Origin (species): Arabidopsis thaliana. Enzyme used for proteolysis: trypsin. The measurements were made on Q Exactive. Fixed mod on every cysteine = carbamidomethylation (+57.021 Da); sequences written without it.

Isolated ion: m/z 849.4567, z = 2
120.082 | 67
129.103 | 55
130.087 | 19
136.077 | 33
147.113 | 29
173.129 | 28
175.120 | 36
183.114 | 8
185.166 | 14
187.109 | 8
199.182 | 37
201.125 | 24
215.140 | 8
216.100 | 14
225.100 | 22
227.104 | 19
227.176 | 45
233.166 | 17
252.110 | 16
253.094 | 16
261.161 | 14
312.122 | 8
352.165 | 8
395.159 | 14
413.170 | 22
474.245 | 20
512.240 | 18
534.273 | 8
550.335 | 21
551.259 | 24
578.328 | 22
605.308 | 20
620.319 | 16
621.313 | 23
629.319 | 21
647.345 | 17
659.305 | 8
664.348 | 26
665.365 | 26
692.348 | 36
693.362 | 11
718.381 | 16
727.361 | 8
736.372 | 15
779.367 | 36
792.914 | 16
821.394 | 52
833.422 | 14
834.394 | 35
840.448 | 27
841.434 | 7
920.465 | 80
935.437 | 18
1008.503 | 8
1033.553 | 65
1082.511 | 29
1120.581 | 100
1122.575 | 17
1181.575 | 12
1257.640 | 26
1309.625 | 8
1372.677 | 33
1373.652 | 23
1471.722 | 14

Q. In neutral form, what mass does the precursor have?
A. Neutral mass: 1696.899 Da; formula: (m/z − 1.00728) × 2.

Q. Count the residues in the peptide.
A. 16 residues long.

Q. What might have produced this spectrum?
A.
* ILVDHSIVEAFGQGGR (confidence 99%)

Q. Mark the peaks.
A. [(175.120, "y1"), (474.245, "y5"), (621.313, "y6"), (692.348, "y7"), (821.394, "y8"), (920.465, "y9"), (1033.553, "y10"), (1120.581, "y11"), (1257.640, "y12"), (629.319, "y12 2+"), (1372.677, "y13"), (1471.722, "y14"), (736.372, "y14 2+"), (792.914, "y15 2+"), (227.176, "b2"), (578.328, "b5"), (665.365, "b6"), (620.319, "y12-H2O 2+"), (727.361, "y14-H2O 2+"), (199.182, "a2"), (550.335, "a5"), (840.448, "p-H2O 2+"), (173.129, "SI-CO internal"), (183.114, "SI-H2O internal"), (201.125, "SI internal"), (225.100, "HS internal"), (253.094, "DH internal"), (352.165, "VDH internal"), (120.082, "immonium F")]

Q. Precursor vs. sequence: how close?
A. Theoretical m/z 849.4521; mass error +5.4 ppm.

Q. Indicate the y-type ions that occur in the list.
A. y1, y5, y6, y7, y8, y9, y10, y11, y12, y13, y14 and y15.

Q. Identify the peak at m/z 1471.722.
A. The peak at m/z 1471.722 is assigned to y14, which represents the last 14 residues (VDHSIVEAFGQGGR), charge 1+.